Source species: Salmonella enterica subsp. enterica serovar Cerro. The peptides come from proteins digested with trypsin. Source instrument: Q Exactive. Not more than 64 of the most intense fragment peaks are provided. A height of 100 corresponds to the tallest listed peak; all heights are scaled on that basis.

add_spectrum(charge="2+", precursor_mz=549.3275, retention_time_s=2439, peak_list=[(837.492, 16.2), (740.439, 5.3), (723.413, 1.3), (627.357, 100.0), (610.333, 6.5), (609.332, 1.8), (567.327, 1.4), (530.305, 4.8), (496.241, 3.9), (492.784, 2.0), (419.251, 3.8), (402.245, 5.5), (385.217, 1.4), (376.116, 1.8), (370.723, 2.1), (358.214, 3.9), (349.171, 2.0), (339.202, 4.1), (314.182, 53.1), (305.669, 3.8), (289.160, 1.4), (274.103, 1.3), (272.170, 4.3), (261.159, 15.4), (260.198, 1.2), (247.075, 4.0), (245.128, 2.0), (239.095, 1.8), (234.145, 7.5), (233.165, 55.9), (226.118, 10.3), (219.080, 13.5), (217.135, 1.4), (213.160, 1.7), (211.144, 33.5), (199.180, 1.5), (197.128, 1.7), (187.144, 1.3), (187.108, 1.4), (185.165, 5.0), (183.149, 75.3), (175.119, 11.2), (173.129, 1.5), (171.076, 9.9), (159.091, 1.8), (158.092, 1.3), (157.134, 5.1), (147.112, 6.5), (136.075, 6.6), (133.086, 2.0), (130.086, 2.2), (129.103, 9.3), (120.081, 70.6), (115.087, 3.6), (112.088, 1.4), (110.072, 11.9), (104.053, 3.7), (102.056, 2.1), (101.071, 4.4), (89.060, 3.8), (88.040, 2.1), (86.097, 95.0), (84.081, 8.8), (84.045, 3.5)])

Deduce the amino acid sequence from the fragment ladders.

Given a precursor m/z of 549.3275 and a charge of 2+, the neutral mass equals 1096.640 Da.

Here is the y series, read from the C-terminus and starting from water plus a proton (19.018):
y1 175.119: +156.101 = R
y2 289.160: +114.041 = N
y3 402.245: +113.085 = L/I
y4 530.305: +128.060 = Q
y5 627.357: +97.052 = P
y6 740.439: +113.082 = L/I
y7 837.492: +97.053 = P
MH+ exceeds the last y ion by 260.16, corresponding to a gap that may be F + L/I (this step gives no order)

Starting from a proton (1.007), the b series reads from the N-terminus:
b2 261.159: +260.152 = a gap that may be F + L/I (this step gives no order)
b3 358.214: +97.055 = P

The steps fix [260.152]PLPQLNR, where a mass stands for residues that they leave open. L stands for leucine or isoleucine, which have the same mass.

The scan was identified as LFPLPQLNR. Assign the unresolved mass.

260.152: LF, 260.152 by calculation
Calculated mass 1096.639 Da; observed 1096.640 Da.

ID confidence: high
Ion assignments:
  627.357 y5
  86.097 imm L/I
  183.149 int. PL-CO
  120.081 imm F
  233.165 a2
  314.182 y5^2
  211.144 int. PL
  837.492 y7
  261.159 b2
  175.119 y1
  226.118 int. PQ
  610.333 y5-NH3
  402.245 y3
  740.439 y6
  530.305 y4
  101.071 imm Q
  339.202 int. LPQ
  358.214 b3
  305.669 y5-NH3^2
  419.251 y7^2
  84.045 imm Q-NH3
  370.723 y6^2
  245.128 int. FP
  492.784 y8^2
  217.135 int. FP-CO
  385.217 y3-NH3
  112.088 imm R-NH3
  289.160 y2
  723.413 y6-NH3
  158.092 y1-NH3